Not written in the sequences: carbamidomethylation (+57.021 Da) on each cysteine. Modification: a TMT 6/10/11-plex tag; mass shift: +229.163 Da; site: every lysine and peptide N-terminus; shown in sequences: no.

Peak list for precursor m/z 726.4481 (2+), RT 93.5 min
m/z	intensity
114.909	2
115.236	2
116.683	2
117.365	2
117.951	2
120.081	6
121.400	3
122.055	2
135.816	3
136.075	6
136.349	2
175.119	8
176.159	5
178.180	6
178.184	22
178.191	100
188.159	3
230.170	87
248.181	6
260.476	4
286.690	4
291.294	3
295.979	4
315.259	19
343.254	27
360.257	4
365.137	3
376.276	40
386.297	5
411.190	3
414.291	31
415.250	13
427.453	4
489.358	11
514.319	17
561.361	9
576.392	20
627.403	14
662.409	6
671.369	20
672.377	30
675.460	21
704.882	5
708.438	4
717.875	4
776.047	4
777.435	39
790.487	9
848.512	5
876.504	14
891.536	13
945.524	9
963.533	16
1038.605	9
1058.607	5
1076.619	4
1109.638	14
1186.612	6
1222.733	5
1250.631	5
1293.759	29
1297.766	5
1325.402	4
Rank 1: LAFTDVSIK - 99%
Modifications: only the fixed ones | Formula: C62[13C]8H116N12[15N]2O18 | Error: +1.1 ppm | Share of listed intensity explained: 53% | Backbone bonds with an ion: 8 of 8 | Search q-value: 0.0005 | Protein match: Interferon-induced GTP-binding protein Mx1 (MX1, P20591) | Residues: 482-490
Assigned peaks:
| m/z | ion |
|---|---|
| 120.08 | F immonium |
| 230.17 | tag ion |
| 315.26 | a1 |
| 343.25 | b1 |
| 376.28 | y1 |
| 386.30 | a2 |
| 414.29 | b2 |
| 489.36 | y2 |
| 561.36 | b3 |
| 576.39 | y3 |
| 662.41 | b4 |
| 675.46 | y4 |
| 777.44 | b5 |
| 790.49 | y5 |
| 848.51 | a6 |
| 876.50 | b6 |
| 891.54 | y6 |
| 945.52 | b7-H2O |
| 963.53 | b7 |
| 1038.61 | y7 |
| 1058.61 | b8-H2O |
| 1076.62 | b8 |
| 1109.64 | y8 |

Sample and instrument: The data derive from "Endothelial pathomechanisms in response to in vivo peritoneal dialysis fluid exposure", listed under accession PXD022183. The sample material stems from Homo sapiens. Proteins were digested with trypsin. The instrument was Q Exactive, and the fragmentation method was HCD.